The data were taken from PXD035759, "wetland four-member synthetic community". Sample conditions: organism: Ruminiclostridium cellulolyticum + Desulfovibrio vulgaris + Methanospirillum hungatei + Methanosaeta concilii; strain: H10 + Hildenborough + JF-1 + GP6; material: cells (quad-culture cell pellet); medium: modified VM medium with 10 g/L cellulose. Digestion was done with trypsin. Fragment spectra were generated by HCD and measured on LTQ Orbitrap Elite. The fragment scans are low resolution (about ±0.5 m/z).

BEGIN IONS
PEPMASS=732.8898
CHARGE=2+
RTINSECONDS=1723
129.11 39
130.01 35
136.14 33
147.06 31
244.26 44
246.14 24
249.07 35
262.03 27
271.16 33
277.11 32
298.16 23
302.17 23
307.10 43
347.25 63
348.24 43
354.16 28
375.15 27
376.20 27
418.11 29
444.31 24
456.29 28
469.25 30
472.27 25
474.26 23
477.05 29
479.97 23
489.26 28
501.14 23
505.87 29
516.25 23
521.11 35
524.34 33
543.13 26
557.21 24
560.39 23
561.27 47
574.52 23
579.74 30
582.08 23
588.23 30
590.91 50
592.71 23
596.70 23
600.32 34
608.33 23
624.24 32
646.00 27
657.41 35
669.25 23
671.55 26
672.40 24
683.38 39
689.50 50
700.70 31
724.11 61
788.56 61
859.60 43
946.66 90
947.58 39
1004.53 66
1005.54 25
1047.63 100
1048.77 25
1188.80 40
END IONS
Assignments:
a2	129.11
y1	147.06
y2	246.14
b3	271.16
y3	347.25
b4	418.11
y10^2	524.34
y5	561.27
b6-18	588.23
y12-18^2	646.00
y6-18	671.55
y13^2	683.38
y6	689.50
precursor-18^2	724.11
y7	788.56
y8	859.60
y9	946.66
y9 13C	947.58
b10	1005.54
y10	1047.63
y10 13C	1048.77
Proposed peptide: VGNM(ox)TSAVQTITVK - confident, 99%
Formula: C61H109N17O22S | Theoretical neutral mass: 1463.7654 Da | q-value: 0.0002 | Source protein: Type 3a cellulose-binding domain protein (Ccel_1491, B8I218) | Residues: 523-536 | Measured neutral mass: 1463.765 Da | Order not shown by the fragments: G2-N3